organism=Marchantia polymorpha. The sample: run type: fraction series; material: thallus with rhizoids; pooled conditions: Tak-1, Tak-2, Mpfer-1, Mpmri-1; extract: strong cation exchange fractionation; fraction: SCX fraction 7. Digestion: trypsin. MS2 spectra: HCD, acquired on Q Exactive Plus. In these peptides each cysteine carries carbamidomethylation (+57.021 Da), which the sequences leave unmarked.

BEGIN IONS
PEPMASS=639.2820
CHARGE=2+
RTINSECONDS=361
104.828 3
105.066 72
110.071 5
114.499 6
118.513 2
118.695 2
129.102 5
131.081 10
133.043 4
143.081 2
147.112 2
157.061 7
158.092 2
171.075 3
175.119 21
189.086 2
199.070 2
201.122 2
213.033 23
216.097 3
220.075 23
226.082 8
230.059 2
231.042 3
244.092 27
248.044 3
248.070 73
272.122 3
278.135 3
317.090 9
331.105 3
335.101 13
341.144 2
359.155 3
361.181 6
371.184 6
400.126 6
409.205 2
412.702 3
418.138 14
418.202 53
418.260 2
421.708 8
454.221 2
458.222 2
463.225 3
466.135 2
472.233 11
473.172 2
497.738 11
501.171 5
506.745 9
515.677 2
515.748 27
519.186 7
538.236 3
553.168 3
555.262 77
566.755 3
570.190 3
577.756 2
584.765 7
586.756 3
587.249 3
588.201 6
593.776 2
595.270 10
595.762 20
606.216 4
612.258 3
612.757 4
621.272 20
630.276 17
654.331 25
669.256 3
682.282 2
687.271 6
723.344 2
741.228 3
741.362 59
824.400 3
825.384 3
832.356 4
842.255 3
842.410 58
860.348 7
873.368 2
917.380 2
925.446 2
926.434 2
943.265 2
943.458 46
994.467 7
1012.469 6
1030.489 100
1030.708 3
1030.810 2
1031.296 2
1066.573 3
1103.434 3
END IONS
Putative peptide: SCSTTSVHGGER (prob. 99%)
Formula: C48H80N18O21S
Theoretical neutral mass: 1276.5466 Da
Explained intensity: 73%
Bond coverage: 10 of 11
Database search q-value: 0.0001
Neutral mass: 1276.549 Da
Stretches of unproven order: G10-E11
Matched peaks: y10 (1030.489); y5 (555.262); b2 (248.070); y7 (741.362); y8 (842.410); y4 (418.202); y9 (943.458); GGE internal (244.092); y10++ (515.748); y6 (654.331); a2 (220.075); y1 (175.119); y11++ (595.762); prec-H2O++ (630.276); b4-H2O (418.138); b3 (335.101); y9++ (472.233); b3-H2O (317.090); y10-H2O++ (506.745); y8++ (421.708); GGE-H2O internal (226.082); b8 (860.348); b5-H2O (519.186); y3 (361.181); y7++ (371.184); y10-H2O (1012.469); H immonium (110.071); C(cam) immonium (133.043); b6-H2O (606.216); a8 (832.356); y5-NH3 (538.236); y8-H2O (824.400); b11 (1103.434); ST-H2O internal (171.075); y8-H2O++ (412.702); y11-NH3++ (587.249); y9-H2O++ (463.225); y11-H2O++ (586.756); y8-NH3 (825.384); b2-H2O (230.059); y9-NH3 (926.434); y9-H2O (925.446); ST internal (189.086); b9 (917.380); y1-NH3 (158.092)